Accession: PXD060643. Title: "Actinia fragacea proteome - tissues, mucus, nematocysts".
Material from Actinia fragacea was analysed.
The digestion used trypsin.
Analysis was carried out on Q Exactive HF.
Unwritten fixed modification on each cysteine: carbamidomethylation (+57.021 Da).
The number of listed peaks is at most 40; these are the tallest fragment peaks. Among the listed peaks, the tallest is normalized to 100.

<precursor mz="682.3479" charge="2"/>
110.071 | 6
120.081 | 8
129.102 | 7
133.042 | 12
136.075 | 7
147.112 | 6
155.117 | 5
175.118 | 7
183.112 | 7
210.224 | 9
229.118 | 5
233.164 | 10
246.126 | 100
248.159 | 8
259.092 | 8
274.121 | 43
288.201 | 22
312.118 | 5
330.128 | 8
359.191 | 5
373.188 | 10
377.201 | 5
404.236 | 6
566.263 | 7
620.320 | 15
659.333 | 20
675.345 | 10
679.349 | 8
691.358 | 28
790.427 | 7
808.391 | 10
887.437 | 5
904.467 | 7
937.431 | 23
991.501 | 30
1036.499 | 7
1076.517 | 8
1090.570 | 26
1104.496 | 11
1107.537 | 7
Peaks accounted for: y1-H2O (129.102), a1 (133.042), y1 (147.112), VE internal (229.118), a2 (246.126), y2 (248.159), b2 (274.121), y3-H2O (359.191), b3 (373.188), y3 (377.201), y6 (620.320), y7 (691.358), y8 (790.427), y9-NH3 (887.437), y9 (904.467), y10 (991.501), y11 (1090.570)
Call: CIVSNVAGSVETK
Confidence: confident, 99%
Mods: only the fixed ones; Monoisotopic mass: 1362.6813 Da; Precursor mass error: -0.1 ppm; Cleavages seen: 9 of 12; From protein: Titin-like isoform X3 (LOC116288075, A0A6P8HDK5); Location: 4491-4503; Observed mass: 1362.681 Da